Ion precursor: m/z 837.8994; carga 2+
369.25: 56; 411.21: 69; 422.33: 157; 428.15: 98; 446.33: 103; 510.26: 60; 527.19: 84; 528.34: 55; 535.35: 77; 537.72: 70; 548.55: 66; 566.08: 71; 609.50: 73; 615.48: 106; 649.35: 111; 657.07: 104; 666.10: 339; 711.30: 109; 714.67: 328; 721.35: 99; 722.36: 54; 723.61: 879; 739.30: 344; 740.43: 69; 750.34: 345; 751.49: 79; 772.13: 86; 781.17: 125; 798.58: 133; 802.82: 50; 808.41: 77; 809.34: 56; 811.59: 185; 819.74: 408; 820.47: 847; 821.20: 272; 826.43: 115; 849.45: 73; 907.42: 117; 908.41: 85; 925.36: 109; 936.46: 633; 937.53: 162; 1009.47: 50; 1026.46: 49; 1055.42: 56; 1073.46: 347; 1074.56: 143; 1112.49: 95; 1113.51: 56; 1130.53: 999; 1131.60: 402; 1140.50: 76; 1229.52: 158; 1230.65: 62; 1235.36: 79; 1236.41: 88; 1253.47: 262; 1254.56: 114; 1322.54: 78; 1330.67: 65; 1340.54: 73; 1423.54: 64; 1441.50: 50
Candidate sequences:
1. NDDTVGHSVTNLSTSK: 0.99
Calculated monoisotopic mass: 1673.7857 Da
Precursor error: -0.8 ppm
Cleavages seen: 14 of 15
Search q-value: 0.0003
Precursor neutral mass: 1673.784 Da
Residues the ladder does not order: S15-K16
Explained peaks:
ion	m/z
y11	1130.53
y14^2+	723.61
y9	936.46
y11 iso1	1131.60
y10	1073.46
y7	750.34
b7	739.30
y13^2+	666.10
b12	1253.47
y9 iso1	937.53
y12	1229.52
y4	422.33
y10 iso1	1074.56
y15^2+	781.17
b9-H2O	907.42
b8	826.43
b12 iso1	1254.56
y6	649.35
b9	925.36
a7	711.30
y12^2+	615.48
b7-H2O or b14^2+	721.35
b4-H2O	428.15
y11-H2O or a11	1112.49
b9-H2O iso1	908.41
b5-H2O	527.19
y7 iso1	751.49
b13-H2O	1322.54
y5	535.35
b8-H2O	808.41
b11	1140.50
y8	849.45
b13	1340.54
b7 iso1	740.43
y13	1330.67
b14-H2O	1423.54
y12 iso1	1230.65
y10-H2O	1055.42
b14	1441.50
b10-NH3	1009.47
b10	1026.46

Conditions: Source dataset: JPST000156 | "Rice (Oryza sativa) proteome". organism=Oryza sativa. Recorded for this sample: material: undifferentiated cultured cells; extract: tryptic digest. The proteins underwent trypsin digestion. Spectra were acquired on LTQ Orbitrap. Fragment masses are of low resolution, good to about 0.5 m/z.